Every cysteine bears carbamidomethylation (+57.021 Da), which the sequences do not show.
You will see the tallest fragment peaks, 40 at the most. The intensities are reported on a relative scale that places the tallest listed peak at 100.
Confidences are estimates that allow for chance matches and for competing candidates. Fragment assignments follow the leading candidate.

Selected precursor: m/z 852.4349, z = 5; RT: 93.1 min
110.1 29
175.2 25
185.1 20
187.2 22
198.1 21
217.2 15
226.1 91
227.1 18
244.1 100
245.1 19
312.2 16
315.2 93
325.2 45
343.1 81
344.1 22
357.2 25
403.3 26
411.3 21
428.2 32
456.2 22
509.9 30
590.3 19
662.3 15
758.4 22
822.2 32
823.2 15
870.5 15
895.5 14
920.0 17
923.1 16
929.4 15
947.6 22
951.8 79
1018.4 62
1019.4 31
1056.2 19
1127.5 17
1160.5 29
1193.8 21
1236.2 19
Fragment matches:
175.2	y1
403.3	y3
662.3	y6
822.2	y7
1018.4	y9
509.9	y9²⁺
1056.2	y27³⁺
1127.5	y29³⁺
1236.2	y32³⁺
244.1	b3
343.1	b4
456.2	b5
951.8	b18²⁺
1193.8	b22²⁺
226.1	b3-H2O
325.2	b4-H2O
315.2	a4
428.2	a5
1160.5	y30³⁺ or y10-H2O
110.1	immonium H
823.2	y7 iso1
1019.4	y9 iso1
Assignment: AGDVIPQVVNVVLSERPEETRPIVFPTHCPVCGSDVER
ID confidence: 90%
Elemental formula: C184H297N53O59S2; Calculated monoisotopic mass: 4257.1311 Da; Mass error: +1.7 ppm; Matched intensity: 73%; Cleavages seen: 13 of 37; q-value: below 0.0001; Observed mass: 4257.138 Da

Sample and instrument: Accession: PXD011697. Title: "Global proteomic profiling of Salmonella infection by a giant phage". Organism of origin: Salmonella phage SPN3US. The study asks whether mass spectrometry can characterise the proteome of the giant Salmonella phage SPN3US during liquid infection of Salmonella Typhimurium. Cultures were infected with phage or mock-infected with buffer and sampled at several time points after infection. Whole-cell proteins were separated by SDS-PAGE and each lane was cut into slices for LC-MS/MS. Sample conditions: material: cells; medium: M9CA medium with glucose. Proteins were proteolysed with trypsin. Measured on Orbitrap Fusion Lumos. The fragment scans are low resolution (about ±0.5 m/z).